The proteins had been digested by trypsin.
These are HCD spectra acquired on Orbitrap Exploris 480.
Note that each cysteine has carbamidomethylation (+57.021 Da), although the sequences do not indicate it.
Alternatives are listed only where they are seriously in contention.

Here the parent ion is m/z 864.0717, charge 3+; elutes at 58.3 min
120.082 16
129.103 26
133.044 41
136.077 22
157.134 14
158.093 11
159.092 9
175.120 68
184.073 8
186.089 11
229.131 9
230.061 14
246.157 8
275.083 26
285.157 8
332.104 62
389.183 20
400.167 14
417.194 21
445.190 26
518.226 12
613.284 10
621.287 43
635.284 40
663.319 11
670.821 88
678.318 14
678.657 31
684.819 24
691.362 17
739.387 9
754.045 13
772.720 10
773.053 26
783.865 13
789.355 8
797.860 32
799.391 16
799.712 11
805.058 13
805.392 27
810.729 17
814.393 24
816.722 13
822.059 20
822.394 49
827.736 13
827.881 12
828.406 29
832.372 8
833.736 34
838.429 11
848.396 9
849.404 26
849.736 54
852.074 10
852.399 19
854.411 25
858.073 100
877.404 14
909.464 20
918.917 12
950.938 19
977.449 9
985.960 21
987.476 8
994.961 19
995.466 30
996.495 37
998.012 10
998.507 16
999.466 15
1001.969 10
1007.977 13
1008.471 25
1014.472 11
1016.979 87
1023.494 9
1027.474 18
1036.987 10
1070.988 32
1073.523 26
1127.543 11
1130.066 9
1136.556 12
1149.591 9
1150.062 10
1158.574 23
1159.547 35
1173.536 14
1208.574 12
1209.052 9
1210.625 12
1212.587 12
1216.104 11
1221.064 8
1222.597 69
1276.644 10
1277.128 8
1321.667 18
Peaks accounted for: -
Suggested sequence: no peptide assigned
Neutral mass: 2589.193 Da